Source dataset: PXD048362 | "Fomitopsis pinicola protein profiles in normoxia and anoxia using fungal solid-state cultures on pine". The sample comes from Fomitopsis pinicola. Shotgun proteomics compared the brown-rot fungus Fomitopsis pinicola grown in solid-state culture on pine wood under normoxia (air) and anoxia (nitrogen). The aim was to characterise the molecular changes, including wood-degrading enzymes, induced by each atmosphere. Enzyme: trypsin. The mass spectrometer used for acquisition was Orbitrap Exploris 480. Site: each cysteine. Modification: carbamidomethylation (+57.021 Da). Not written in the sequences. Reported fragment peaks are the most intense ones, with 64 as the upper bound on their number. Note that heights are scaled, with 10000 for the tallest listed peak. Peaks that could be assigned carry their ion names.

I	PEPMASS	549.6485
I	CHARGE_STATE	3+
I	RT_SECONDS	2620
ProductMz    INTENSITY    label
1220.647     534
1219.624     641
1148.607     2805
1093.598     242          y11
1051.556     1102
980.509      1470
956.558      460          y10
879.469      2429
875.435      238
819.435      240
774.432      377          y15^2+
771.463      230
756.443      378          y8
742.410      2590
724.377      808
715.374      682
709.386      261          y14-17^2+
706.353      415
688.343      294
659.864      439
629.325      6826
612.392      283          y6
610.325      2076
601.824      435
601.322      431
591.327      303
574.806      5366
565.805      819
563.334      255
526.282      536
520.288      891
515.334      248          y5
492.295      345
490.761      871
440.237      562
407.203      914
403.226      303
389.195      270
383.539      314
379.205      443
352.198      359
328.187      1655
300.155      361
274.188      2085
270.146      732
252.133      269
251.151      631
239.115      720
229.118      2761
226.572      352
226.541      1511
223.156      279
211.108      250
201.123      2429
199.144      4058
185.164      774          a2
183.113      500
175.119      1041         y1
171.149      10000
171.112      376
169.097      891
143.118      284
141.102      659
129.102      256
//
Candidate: VLQNVHSLGSPGAVLR
Estimated confidence: 90%
Not ruled out: nothing close
Formula: C72H123N23O21 | Calculated monoisotopic mass: 1645.9264 Da | Precursor mass error: -1.6 ppm | Matched intensity: 6% | Bonds covered: 7 of 15 | Measured neutral mass: 1645.924 Da
Likely co-fragmented peptide: VVEVAPATHLPEEVR/3 at m/z 549.30, with b2 199.144, y2 274.188, b3 328.187, y5 629.325, y6 742.410, y7 879.469, y9 1051.556, y10 1148.607